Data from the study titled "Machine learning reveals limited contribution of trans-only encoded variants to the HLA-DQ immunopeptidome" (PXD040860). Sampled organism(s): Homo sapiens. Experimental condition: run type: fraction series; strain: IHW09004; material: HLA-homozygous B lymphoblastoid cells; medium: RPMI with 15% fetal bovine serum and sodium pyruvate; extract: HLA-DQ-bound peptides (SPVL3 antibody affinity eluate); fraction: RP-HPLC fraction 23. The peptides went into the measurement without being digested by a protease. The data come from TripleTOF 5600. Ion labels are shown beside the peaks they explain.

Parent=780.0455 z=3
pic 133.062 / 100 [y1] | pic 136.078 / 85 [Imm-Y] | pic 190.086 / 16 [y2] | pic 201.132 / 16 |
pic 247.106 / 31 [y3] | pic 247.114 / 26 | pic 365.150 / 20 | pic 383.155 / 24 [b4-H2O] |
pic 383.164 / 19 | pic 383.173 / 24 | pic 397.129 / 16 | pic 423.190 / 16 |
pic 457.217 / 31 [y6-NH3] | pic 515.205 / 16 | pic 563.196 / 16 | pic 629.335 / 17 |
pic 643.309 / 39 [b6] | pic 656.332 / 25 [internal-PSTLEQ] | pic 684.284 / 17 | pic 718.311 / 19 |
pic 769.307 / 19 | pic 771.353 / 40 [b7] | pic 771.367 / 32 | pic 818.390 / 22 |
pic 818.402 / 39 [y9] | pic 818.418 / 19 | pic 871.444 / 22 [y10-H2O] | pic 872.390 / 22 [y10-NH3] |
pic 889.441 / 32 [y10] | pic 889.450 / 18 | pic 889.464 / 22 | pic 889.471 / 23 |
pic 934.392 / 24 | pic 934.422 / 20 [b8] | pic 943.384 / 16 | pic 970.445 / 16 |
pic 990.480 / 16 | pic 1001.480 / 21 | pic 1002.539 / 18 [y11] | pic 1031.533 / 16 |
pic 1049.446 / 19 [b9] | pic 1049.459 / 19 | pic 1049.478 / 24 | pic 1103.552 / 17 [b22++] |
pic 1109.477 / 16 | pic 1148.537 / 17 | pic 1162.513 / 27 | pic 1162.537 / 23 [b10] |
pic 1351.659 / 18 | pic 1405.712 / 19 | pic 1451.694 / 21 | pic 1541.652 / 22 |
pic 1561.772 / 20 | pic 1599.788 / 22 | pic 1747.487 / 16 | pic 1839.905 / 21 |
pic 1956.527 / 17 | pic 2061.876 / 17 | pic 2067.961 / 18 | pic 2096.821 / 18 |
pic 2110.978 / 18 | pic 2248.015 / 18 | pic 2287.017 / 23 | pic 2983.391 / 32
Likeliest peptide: DPSTLEQYDLSSLAKSEGGLGGN
How sure: 99%
PTMs: none
Formula: C98H156N26O40
Monoisotopic mass: 2337.0972 Da
Error: +7.5 ppm
Explained intensity: 40%
Cleavages seen: 11 of 22
From protein: Cation-independent mannose-6-phosphate receptor (IGF2R, P11717)
Position in protein: 771-793
Precursor neutral mass: 2337.115 Da
Residues whose order the peaks leave open: D1-E6, K15-L20